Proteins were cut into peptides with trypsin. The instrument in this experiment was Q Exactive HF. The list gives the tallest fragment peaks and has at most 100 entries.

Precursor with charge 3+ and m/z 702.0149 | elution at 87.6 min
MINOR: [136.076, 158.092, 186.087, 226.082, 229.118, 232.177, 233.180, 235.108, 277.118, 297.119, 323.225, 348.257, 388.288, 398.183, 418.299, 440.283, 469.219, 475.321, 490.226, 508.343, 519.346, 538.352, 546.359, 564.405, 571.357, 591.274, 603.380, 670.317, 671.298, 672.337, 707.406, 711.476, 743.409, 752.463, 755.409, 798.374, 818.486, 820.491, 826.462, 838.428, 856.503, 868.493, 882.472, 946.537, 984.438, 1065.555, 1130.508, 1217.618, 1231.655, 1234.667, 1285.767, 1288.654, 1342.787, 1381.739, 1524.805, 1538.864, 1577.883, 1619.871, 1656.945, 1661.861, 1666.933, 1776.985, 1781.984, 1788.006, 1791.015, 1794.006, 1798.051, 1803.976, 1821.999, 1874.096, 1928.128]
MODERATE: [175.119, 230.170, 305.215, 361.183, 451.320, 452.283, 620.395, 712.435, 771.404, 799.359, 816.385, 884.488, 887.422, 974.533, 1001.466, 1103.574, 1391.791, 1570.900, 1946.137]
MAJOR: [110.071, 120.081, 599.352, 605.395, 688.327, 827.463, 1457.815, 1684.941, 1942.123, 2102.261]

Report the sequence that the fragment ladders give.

Taking the precursor at m/z 702.0149 with its charge of 3+, we get a neutral mass of 2103.023 Da.

Stepping through the y ions from the C-terminus, beginning from water plus a proton (19.018):
y1 175.119: +156.101 = R
y 361.183: +186.064 = a gap consistent with W, or A + D, or E + G
y 490.226: +129.043 = E
y 591.274: +101.048 = T
y 688.327: +97.053 = P
y 816.385: +128.058 = Q
y 887.422: +71.037 = A
y 1001.466: +114.044 = N
y 1130.508: +129.042 = E
From: last y ion; to: whole peptide (MH+); difference: 973.52 = residues not identified by this step

We read the b series from the N-terminus, starting from a proton (1.007):
b1 452.283: +451.276 = F with the terminal +304.21
b2 599.352: +147.069 = F
b3 712.435: +113.083 = L/I
b4 827.463: +115.028 = D
b5 974.533: +147.070 = F
b6 1103.574: +129.041 = E
b7 1217.618: +114.044 = N
b8 1288.654: +71.036 = A

These steps get as far as (+304.21)-FFLDFENAQPTE[186.064]R, leaving the gaps open. L is written for L/I.

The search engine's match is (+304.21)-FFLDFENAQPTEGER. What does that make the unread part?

GE accounts for the 186.064 gap (calc. 186.064).
Calculated mass 2103.023 Da; observed 2103.023 Da.

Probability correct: 0.99
Marked peaks:
120.081	Imm-F
158.092	y(1)-17
175.119	y(1)
186.087	internal-NA
229.118	internal-LD
277.118	internal-FE
305.215	whole tag
361.183	y(3)
452.283	b(1)
490.226	y(4)
571.357	a(2)
591.274	y(5)
599.352	b(2)
670.317	y(6)-18
671.298	y(6)-17
688.327	y(6)
712.435	b(3)
798.374	y(7)-18
799.359	y(7)-17
816.385	y(7)
827.463	b(4)
887.422	y(8)
946.537	a(5)
974.533	b(5)
984.438	y(9)-17
1001.466	y(9)
1103.574	b(6)
1130.508	y(10)
1217.618	b(7)
1288.654	b(8)